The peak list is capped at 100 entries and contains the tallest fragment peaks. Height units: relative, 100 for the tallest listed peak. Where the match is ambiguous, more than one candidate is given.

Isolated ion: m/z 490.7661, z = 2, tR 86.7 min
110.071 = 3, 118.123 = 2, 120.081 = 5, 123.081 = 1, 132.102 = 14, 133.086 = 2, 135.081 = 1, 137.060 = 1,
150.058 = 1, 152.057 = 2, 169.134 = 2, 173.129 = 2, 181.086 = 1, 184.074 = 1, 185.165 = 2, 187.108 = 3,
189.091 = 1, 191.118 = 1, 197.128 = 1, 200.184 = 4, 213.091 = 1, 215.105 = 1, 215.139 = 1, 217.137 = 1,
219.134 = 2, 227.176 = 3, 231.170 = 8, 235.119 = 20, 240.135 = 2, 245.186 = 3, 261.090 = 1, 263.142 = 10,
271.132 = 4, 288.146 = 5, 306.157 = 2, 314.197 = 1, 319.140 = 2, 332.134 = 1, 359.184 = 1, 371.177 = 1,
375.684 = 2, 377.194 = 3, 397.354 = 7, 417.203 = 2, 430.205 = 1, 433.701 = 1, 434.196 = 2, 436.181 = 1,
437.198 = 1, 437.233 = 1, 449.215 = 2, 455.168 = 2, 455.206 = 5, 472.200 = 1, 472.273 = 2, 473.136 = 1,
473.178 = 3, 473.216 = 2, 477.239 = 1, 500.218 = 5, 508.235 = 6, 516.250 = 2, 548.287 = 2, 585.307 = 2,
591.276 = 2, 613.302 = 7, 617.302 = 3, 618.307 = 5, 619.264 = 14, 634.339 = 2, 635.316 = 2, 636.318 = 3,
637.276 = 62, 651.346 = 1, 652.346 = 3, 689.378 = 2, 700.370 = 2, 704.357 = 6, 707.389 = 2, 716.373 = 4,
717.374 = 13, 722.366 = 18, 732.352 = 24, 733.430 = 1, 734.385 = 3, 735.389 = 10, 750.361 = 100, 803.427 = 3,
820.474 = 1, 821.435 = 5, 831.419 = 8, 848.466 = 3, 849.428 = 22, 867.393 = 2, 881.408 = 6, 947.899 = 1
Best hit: HPAAMELVL - almost certain, 99%
Modified residues: none
Elemental formula: C44H73N11O12S
Monoisotopic mass: 979.5161 Da
Precursor error: +1.6 ppm
Matched intensity: 65%
Bonds covered: 7 of 8
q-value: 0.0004
Order not fixed by the main ion series: H1-P2
Peak labels:
132.102: y1 +L
231.170: y2 +V
235.119: b2 +HP
306.157: b3 +A
377.194: b4 +A
508.235: b5 +M
637.276: b6 +E
319.140: b6++
750.361: b7 +L
375.684: b7++
849.428: b8 +V
288.146: b3-H2O
359.184: b4-H2O
619.264: b6-H2O
732.352: b7-H2O
831.419: b8-H2O
722.366: a7
821.435: a8
240.135: int(PAA)
261.090: int(ME)
371.177: int(PAAM)
500.218: int(PAAME)
613.302: int(PAAMEL)
110.071: imm(H)

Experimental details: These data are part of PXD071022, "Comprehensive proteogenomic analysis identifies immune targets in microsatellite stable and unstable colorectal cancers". Sample origin: Homo sapiens. Sample details: material: primary tumor tissue (rectum); clinical group: rectum adenocarcinoma; extract: HLA class I peptides (W6/32 immunoprecipitation). Digestion enzyme: none used. For these measurements the instrument was Orbitrap Ascend.